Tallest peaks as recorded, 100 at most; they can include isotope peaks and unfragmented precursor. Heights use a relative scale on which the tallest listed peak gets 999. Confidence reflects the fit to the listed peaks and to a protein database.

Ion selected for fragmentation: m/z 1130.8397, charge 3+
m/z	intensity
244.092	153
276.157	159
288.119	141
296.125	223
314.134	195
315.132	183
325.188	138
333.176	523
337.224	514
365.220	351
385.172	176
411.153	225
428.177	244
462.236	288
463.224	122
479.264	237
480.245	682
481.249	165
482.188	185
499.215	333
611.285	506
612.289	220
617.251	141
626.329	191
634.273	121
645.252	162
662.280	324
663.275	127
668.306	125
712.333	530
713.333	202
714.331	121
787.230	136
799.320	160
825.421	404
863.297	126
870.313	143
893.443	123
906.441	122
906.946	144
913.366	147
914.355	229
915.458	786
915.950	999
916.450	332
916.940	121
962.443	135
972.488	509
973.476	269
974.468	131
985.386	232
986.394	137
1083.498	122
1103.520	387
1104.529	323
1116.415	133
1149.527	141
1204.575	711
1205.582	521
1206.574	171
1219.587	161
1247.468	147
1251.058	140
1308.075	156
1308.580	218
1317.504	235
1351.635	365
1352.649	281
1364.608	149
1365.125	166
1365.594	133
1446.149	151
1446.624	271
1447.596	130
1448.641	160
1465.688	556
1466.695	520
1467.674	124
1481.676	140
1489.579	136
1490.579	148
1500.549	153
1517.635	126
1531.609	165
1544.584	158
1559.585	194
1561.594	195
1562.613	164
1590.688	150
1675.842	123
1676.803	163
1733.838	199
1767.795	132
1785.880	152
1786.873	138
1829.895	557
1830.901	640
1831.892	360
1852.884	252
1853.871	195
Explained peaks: [(276.157, "y2 +EK"), (333.176, "y3 +G"), (480.245, "y4 +F"), (611.285, "y5 +M"), (712.333, "y6 +T"), (825.421, "y7 +L"), (972.488, "y8 +F"), (1103.520, "y9 +M"), (1204.575, "y10 +T"), (1351.635, "y11 +F"), (1465.688, "y12 +N"), (1675.842, "y14 +PI"), (1829.895, "y16 +PG"), (915.458, "y16(2+)"), (1446.624, "y25(2+)"), (428.177, "b4"), (499.215, "b5 +A"), (662.280, "b6 +Y"), (914.355, "b8 +LD[+23.9581]"), (985.386, "b9 +A"), (1116.415, "b10 +M"), (1247.468, "b11 +M"), (1561.594, "b14 +NEA"), (462.236, "y4-H2O"), (463.224, "y4-NH3"), (1448.641, "y12-NH3"), (906.441, "y16-H2O(2+)"), (296.125, "b3-NH3"), (411.153, "b4-NH3"), (482.188, "b5-NH3"), (645.252, "b6-NH3"), (1544.584, "b14-NH3"), (244.092, "int. NE"), (288.119, "int. TDA"), (314.134, "int. PTD"), (315.132, "int. NEA"), (325.188, "int. PIN"), (365.220, "int. PGPI"), (385.172, "int. PTDA"), (479.264, "int. PGPIN"), (626.329, "int. PGPINF"), (481.249, "y4 13C"), (612.289, "y5 13C"), (713.333, "y6 13C"), (714.331, "y6 13C2"), (906.946, "y16-H2O(2+) 13C"), (986.394, "b9 13C"), (1104.529, "y9 13C"), (1205.582, "y10 13C"), (1352.649, "y11 13C"), (1466.695, "y12 13C"), (1830.901, "y16 13C"), (1831.892, "y16 13C2")]
Ranking: {"NPTDAYLDAMMNEAPGPINFTMFLTMFGEK and an aluminium ion in place of three protons (+23.958 Da), position not fixed by the fragments": "90%"}
From protein: Myosin regulatory light chain 12B (MYL12B, O14950) | Protein positions: 64-93 | Taxon: Homo sapiens

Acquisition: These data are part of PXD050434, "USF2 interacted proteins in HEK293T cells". Sample origin: Homo sapiens. Recorded for this sample: strain: HEK293T; material: cells; genotype: overexpression of GFP-USF2; treatment: GFP-Trap pull-down (bait GFP-USF2); extract: GFP-Trap eluate. Digested with trypsin. Instrument: Orbitrap Exploris 240 (fragmentation by HCD).